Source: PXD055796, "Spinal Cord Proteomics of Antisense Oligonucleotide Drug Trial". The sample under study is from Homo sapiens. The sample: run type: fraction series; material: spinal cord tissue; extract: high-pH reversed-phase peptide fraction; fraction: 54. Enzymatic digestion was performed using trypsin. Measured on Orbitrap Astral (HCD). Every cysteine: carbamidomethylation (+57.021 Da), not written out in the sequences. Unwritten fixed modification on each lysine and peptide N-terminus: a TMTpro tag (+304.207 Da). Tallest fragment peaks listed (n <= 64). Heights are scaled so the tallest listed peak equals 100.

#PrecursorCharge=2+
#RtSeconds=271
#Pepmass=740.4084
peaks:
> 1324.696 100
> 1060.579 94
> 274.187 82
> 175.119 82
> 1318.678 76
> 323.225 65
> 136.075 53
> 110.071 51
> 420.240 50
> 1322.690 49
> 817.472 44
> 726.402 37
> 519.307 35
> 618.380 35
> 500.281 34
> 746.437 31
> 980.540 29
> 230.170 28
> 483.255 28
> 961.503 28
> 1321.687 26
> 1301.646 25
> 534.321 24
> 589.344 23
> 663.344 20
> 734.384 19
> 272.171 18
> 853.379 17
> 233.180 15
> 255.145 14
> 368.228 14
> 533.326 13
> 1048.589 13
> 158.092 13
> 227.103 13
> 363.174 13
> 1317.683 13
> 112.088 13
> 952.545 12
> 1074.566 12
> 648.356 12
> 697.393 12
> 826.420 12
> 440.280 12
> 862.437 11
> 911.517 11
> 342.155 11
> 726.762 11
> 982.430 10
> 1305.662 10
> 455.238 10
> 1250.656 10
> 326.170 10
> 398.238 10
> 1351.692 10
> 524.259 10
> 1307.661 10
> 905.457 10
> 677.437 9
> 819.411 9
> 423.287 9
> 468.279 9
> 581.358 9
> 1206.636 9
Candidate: DVVQAYPEVR
Est. probability: 99%
Other candidates: none
Monoisotopic mass: 1478.8054 Da
Mass error: -2.1 ppm
Intensity explained: 47%
Species: Homo sapiens
Observed mass: 1478.802 Da
Residues the ladder does not order: P7-E8
Ion assignments: y1 = 175.119, y2 = 274.187, y4 = 500.281, y5 = 663.344, y6 = 734.384, y7 = 862.437, y8 = 961.503, y9 = 1060.579, b1 = 420.240, b2 = 519.307, b3 = 618.380, b4 = 746.437, b5 = 817.472, b6 = 980.540, b8 = 1206.636, y1-NH3 = 158.092, y4-NH3 = 483.255, a6 = 952.545, internal PE = 227.103, internal PEV = 326.170, internal VVQA = 398.238, immonium R-NH3 = 112.088, immonium Y = 136.075